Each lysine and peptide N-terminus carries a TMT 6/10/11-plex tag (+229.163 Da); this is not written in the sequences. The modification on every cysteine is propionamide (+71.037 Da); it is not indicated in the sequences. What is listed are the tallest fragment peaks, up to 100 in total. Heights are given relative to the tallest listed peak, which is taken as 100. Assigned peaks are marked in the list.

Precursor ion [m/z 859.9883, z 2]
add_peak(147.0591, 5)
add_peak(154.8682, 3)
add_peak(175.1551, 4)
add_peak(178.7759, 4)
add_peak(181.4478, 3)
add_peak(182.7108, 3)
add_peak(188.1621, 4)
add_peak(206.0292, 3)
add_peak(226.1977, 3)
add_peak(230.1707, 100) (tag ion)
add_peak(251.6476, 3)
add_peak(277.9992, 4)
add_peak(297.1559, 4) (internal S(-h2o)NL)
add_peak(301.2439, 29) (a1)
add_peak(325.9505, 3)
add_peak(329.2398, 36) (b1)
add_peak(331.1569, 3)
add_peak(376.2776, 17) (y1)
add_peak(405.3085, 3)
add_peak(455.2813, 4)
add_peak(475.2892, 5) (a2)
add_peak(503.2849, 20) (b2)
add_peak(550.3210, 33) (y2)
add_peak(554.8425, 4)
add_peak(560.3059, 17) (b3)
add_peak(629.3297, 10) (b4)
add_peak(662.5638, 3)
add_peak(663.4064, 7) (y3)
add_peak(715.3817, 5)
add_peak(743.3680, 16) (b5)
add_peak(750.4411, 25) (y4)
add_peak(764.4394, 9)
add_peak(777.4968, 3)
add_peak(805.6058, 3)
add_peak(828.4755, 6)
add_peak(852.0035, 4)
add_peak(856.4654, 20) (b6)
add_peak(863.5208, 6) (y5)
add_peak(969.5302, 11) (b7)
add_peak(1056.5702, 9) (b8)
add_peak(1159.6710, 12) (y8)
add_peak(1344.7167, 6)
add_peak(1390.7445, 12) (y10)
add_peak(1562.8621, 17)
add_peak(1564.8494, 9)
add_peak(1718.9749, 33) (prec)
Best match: VCGS(-h2o)NLLSICK
Assignment confidence: 0.90
Alternatives: n/a
Mods: dehydration on S4 | Mass error: -0.3 ppm | Intensity explained: 78% | Cleavages seen: 10 of 10 | From protein: Myelin proteolipid protein (Plp1, P60202) | Location: 219-229 | Organism: Mus musculus | Order not shown by the fragments: none

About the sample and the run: Taxonomy: Mus musculus. Conditions of this sample: material: brain myelin; mixed conditions: wild type and FA2H knockout at 6, 13 and 17 months. The sample was digested using trypsin. Measurements were performed with LTQ Orbitrap Velos as the instrument. The peak lists were processed by MaxQuant, which moves fragments of known charge to their 1+ m/z.